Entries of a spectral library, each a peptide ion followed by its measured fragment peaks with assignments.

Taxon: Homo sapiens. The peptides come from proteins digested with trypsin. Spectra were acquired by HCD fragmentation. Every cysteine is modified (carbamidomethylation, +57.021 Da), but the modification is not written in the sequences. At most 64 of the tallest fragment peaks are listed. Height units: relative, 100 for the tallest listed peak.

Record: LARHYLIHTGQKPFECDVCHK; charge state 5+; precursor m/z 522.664
217.134 [30%] = PF-CO internal
225.650 [20%]
239.648 [12%] = b4++
245.129 [12%] = PF internal
251.150 [12%] = IH internal
266.161 [13%] = y2-H2O
272.139 [30%] = y4++
284.172 [24%] = y2
287.135 [13%] = TGQ internal
298.097 [29%] = CH internal
307.182 [34%]
321.179 [21%] = b5++
341.232 [17%] = b3
363.725 [21%]
374.170 [12%] = PFE internal
377.722 [31%] = b6++
426.193 [14%] = y3-H2O
434.264 [14%] = b7++
444.202 [73%] = y3
467.931 [18%]
477.976 [13%]
478.289 [47%] = b4
488.797 [16%]
502.795 [29%] = b8++
515.460 [13%]
515.660 [12%]
516.060 [13%]
519.061 [38%] = p-H2O^5
519.261 [47%] = p-NH3^5
519.463 [39%] = p-NH3^5 isotope
519.662 [22%] = p-NH3^5 2nd isotope
520.552 [18%]
543.272 [40%] = y4
575.593 [14%]
575.926 [18%]
581.597 [17%] = y14+++
581.829 [19%] = b10++
596.247 [47%] = y9++
620.550 [14%]
621.303 [14%]
625.059 [14%]
625.309 [15%]
636.968 [12%]
641.355 [39%] = b5
645.859 [34%] = b11++
649.230 [16%] = PFECD internal
658.297 [38%] = y5
659.289 [14%]
683.677 [17%]
689.680 [30%] = b17+++
710.407 [16%]
726.445 [22%] = a6
754.437 [74%] = b6
803.360 [15%] = y13++
817.452 [18%]
818.328 [49%] = y6
839.526 [27%] = a7
844.490 [14%]
867.521 [100%] = b7
929.360 [12%] = y7-H2O
947.370 [30%] = y7
1063.434 [13%]
1094.436 [17%] = y8
1191.495 [38%] = y9
How sure: firm

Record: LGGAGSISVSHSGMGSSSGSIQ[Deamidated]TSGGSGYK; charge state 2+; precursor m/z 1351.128
129.103 [11%] = y1-H2O
147.113 [13%] = y1
210.677 [13%]
310.177 [15%] = y2
367.198 [32%] = y3
425.215 [28%] = b6-H2O
443.227 [13%] = b6
454.231 [25%] = y4
467.263 [10%]
494.237 [9%]
511.253 [22%] = y5
528.315 [13%]
538.299 [18%] = b7-H2O
568.273 [62%] = y6
593.304 [19%]
607.321 [11%]
608.002 [11%]
608.341 [12%]
611.314 [11%]
625.333 [13%] = b8-H2O
655.305 [70%] = y7
706.391 [14%]
724.400 [11%] = b9-H2O
742.410 [11%] = b9
756.353 [86%] = y8
778.918 [9%]
779.420 [11%]
885.395 [73%] = y9
938.509 [19%] = a11
948.492 [30%] = b11-H2O
966.503 [45%] = b11
980.420 [12%] = y21++
998.480 [26%] = y10
1029.960 [10%] = y22++
1035.521 [12%] = b12-H2O
1053.532 [41%] = b12
1073.474 [32%] = y23++
1085.516 [17%] = y11
1110.559 [13%] = b13
1130.014 [12%] = y24++
1142.532 [30%] = y12
1146.642 [14%]
1173.536 [19%] = y25++
1202.038 [22%] = y26++
1229.564 [31%] = y13
1237.565 [12%] = y27++
1241.598 [37%] = b14
1266.071 [27%] = y28++
1294.589 [14%] = y29++
1298.616 [15%] = b15
1316.599 [23%] = y14
1333.115 [37%]
1342.120 [100%] = p-H2O++
1385.644 [12%] = b16
1403.630 [13%] = y15
1460.653 [56%] = y16
1556.826 [21%]
1591.694 [10%] = y17
1648.715 [49%] = y18
1735.748 [66%] = y19
1816.865 [17%] = b21
1872.810 [29%] = y20
1945.903 [17%] = b22
1959.839 [41%] = y21
How sure: firm

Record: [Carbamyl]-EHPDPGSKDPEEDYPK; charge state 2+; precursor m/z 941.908
129.102 [14%] = y1-H2O
130.086 [7%] = y1-NH3
136.062 [7%]
147.113 [18%] = y1
213.087 [11%] = PD internal
221.104 [9%]
226.155 [22%] = y2-H2O
227.102 [11%] = PE internal
235.119 [10%] = HP internal
239.113 [13%]
244.165 [100%] = y2
249.098 [22%]
267.109 [70%]
282.119 [8%] = a2
293.088 [8%]
310.115 [84%] = b2
332.135 [12%]
350.145 [9%] = HPD internal
370.209 [10%] = PGSK internal
407.228 [35%] = y3
461.179 [11%]
467.225 [11%]
471.172 [11%] = DPEE internal
479.189 [12%]
485.236 [31%] = PGSKD internal
505.168 [22%]
522.194 [52%] = b4
522.252 [19%] = y4
582.290 [10%] = PDPGSK internal
606.241 [11%]
634.232 [14%] = PEEDY internal
651.300 [12%] = y5
672.310 [8%] = y12-H2O++
679.307 [10%]
681.316 [55%] = y12++
697.316 [14%]
729.793 [7%] = b13-H2O++
763.301 [7%] = b7
787.355 [18%] = y14++
840.376 [8%]
846.881 [12%] = y15-H2O++
855.883 [13%] = y15++
877.392 [88%] = y7
920.407 [12%]
937.396 [10%]
955.400 [33%]
988.416 [7%] = b9-H2O
989.397 [8%] = b9-NH3
992.425 [13%] = y8
1006.422 [20%] = b9
1052.453 [7%]
1090.467 [11%]
1118.464 [51%]
1120.520 [7%] = y9
1167.484 [11%]
1233.522 [7%]
1330.539 [19%]
1343.607 [15%] = y12-H2O
1361.622 [96%] = y12
1467.613 [7%]
1476.623 [12%]
1573.701 [31%] = y14
1622.630 [7%] = b14-NH3
1639.646 [7%] = b14
How sure: firm

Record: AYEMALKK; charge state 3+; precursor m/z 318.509
119.049 [2%]
129.102 [46%] = y1-H2O
130.086 [6%] = y1-NH3
136.076 [100%] = imm Y
147.112 [7%] = y1
149.440 [2%]
150.988 [3%]
164.332 [2%]
167.081 [14%]
175.051 [2%]
185.093 [4%]
187.053 [2%]
202.085 [3%]
203.085 [2%] = MA internal
207.113 [36%] = a2
208.197 [2%]
233.095 [6%]
235.106 [3%] = b2
242.186 [13%] = LK internal
256.002 [3%]
257.197 [4%] = y2-H2O
260.199 [2%]
265.118 [22%] = YE-CO internal
275.207 [17%] = y2
293.112 [15%] = YE internal
305.988 [3%]
316.169 [3%] = MAL internal
332.123 [3%]
351.205 [22%] = y6-H2O++
388.291 [5%] = y3
439.630 [3%]
459.329 [15%] = y4
493.187 [3%]
521.226 [4%]
590.370 [21%] = y5
674.797 [4%]
719.406 [12%] = y6
846.303 [3%]
How sure: firm

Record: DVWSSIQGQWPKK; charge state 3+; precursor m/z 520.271
110.072 [5%]
115.050 [6%]
120.081 [20%]
127.087 [8%]
129.102 [12%] = y1-H2O
130.065 [9%]
130.087 [7%] = y1-NH3
132.081 [6%]
142.086 [9%]
147.113 [18%] = y1
158.056 [13%]
159.092 [51%] = imm W
163.086 [5%]
169.097 [6%]
170.061 [4%]
173.128 [8%]
187.108 [100%] = a2
199.181 [5%]
200.140 [6%]
215.103 [13%] = b2
226.119 [5%]
226.155 [11%] = PK internal
257.092 [6%]
271.141 [6%]
275.208 [5%] = y2
299.062 [6%]
343.141 [11%]
345.211 [6%]
372.260 [24%] = y3
373.188 [6%] = a3
414.246 [10%]
428.229 [5%]
496.324 [6%]
499.337 [6%]
499.792 [5%]
512.783 [6%]
527.331 [13%]
536.302 [7%] = y9++
558.340 [9%] = y4
561.325 [5%]
579.817 [11%] = y10++
607.356 [5%]
624.383 [11%]
633.851 [5%]
654.391 [5%]
656.374 [14%]
662.373 [15%]
664.346 [9%] = y11-NH3++
665.367 [5%]
666.304 [4%]
672.852 [11%] = y11++
743.420 [33%] = y6
766.419 [9%]
771.454 [31%]
775.459 [7%]
784.430 [13%]
848.420 [5%]
853.464 [6%]
854.451 [15%] = y7-NH3
871.478 [25%] = y7
884.537 [8%]
984.569 [7%] = y8
1071.599 [17%] = y9
1158.627 [13%] = y10
How sure: firm